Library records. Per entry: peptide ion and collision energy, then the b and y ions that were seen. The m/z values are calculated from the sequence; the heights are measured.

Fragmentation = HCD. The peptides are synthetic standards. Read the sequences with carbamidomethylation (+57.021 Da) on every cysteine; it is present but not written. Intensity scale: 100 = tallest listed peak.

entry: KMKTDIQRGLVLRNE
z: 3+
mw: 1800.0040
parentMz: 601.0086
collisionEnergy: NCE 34
mz: [148.060, 260.143, 262.103, 388.238, 418.204, 478.785, 501.282, 531.289, 542.815, 586.334, 599.357, 604.312, 630.357, 635.869, 656.870, 707.394, 771.442, 800.462, 836.962]
ab: [41, 25, 9, 5, 4, 2, 2, 8, 4, 4, 69, 7, 7, 4, 17, 77, 100, 14, 73]
ann: ["y1", "b2", "y2", "b3", "y3", "y8^2", "b8^2", "y4", "y9^2", "b10^2", "y10^2", "b5", "y5", "b11^2", "y11^2", "y12^2", "y13^2", "y7", "y14^2"]

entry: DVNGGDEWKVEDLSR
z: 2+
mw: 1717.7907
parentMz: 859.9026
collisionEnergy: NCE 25
mz: [175.119, 329.146, 375.235, 490.262, 558.215, 619.305, 667.323, 687.258, 695.833, 718.373, 752.855, 802.389, 846.468, 1032.547, 1100.501, 1276.617]
ab: [14, 8, 43, 13, 8, 29, 7, 8, 22, 37, 100, 66, 31, 22, 9, 11]
ann: ["y1", "b3", "y3", "y4", "b6", "y5", "y11^2", "b7", "y12^2", "y6", "y13^2", "y14^2", "y7", "y8", "b10", "y10"]

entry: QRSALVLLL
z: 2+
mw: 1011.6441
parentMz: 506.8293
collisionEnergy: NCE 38
mz: [132.102, 245.186, 285.167, 443.236, 556.320, 655.389, 768.473, 881.557]
ab: [19, 22, 4, 4, 33, 100, 80, 7]
ann: ["y1", "y2", "b2", "b4", "b5", "b6", "b7", "b8"]

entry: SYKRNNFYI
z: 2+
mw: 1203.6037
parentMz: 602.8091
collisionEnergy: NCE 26
mz: [132.102, 251.103, 295.165, 442.234, 455.730, 477.761, 537.262, 559.293, 763.385, 826.421, 910.453, 954.516, 1073.516]
ab: [7, 10, 38, 8, 27, 11, 100, 4, 12, 10, 37, 13, 13]
ann: ["y1", "b2", "y2", "y3", "b7^2", "y7^2", "b8^2", "y8^2", "b6", "y6", "b7", "y7", "b8"]

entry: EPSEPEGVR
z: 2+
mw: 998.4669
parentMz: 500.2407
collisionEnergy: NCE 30
mz: [175.119, 227.103, 279.156, 331.209, 435.719, 460.251, 557.304, 686.347, 773.379]
ab: [24, 7, 20, 8, 8, 6, 100, 15, 16]
ann: ["y1", "b2", "y5^2", "y3", "y8^2", "y4", "y5", "y6", "y7"]